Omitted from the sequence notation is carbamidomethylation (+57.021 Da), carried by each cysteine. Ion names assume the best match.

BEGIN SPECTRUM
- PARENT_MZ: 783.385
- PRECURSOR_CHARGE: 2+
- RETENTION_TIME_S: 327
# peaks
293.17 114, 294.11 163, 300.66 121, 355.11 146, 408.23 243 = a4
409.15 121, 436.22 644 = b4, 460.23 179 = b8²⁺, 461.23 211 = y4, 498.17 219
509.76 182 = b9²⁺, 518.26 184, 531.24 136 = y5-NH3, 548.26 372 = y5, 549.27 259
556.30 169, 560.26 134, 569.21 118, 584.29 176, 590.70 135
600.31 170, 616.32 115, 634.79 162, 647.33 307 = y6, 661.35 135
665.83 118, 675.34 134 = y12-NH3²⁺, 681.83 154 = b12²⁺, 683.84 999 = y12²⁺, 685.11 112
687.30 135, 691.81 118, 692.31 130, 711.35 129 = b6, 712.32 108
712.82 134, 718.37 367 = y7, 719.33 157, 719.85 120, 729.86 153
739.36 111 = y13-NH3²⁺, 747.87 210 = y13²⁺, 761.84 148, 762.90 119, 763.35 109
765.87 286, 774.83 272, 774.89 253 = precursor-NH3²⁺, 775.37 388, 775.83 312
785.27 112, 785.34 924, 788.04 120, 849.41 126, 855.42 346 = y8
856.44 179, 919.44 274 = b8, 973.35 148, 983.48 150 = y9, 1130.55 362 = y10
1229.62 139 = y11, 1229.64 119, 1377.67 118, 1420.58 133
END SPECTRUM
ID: AQHVFQHAVSQEGK
Certainty: firm, 99%
Chemical formula: C68H104N22O21
Theoretical neutral mass: 1564.7746 Da
Intensity explained: 44%
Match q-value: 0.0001

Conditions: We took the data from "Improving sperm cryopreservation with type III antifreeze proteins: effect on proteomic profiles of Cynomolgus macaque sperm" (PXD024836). Recorded for this sample: organism: Macaca fascicularis; material: sperm. The peptides come from proteins digested with trypsin. Data were collected on timsTOF Pro.